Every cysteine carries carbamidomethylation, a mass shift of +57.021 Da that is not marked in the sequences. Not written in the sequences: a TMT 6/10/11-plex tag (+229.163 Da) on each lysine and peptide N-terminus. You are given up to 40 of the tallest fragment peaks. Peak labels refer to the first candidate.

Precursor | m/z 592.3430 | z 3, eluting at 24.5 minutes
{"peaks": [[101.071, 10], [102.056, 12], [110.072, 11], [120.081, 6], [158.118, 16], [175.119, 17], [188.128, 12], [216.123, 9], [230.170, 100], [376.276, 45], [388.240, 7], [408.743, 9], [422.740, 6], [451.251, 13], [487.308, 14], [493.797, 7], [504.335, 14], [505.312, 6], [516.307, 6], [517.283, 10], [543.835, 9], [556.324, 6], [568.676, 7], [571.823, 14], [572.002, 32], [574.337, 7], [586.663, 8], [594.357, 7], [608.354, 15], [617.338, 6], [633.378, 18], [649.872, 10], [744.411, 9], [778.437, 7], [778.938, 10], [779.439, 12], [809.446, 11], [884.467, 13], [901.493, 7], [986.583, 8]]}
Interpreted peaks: y1 376.276; y2 504.335; y3 633.378; b5^2 422.740; b6 901.493; b6^2 451.251; b8^2 571.823; y2-NH3 487.308; y4-NH3 744.411; b6-NH3 884.467; parent-NH3^3 586.663; imm. Q 101.071; imm. E 102.056; tag ion 230.170
Match: LRESEGLQEQK
P(correct): 99%
Calculated mass: 1773.9991 Da; Error: +4.6 ppm; Intensity explained: 52%; Backbone bonds with an ion: 5 of 10; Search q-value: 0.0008; Observed mass: 1774.007 Da

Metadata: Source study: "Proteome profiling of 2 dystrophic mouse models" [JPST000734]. In terms of species, the sample is from Mus musculus. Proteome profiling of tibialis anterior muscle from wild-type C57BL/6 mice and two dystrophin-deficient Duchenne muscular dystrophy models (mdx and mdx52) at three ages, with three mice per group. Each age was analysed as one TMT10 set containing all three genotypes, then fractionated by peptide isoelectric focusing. The sample: strain: C57BL/6 background; material: tibialis anterior muscle; health: mixed: healthy and Duchenne muscular dystrophy models; time: 16 weeks of age; multiplexed genotypes: wild type, mdx, mdx52 (3 mice each); fraction: IEF fraction 69. Protease for the digest: trypsin. Mass spectrometer Q Exactive, fragmentation HCD.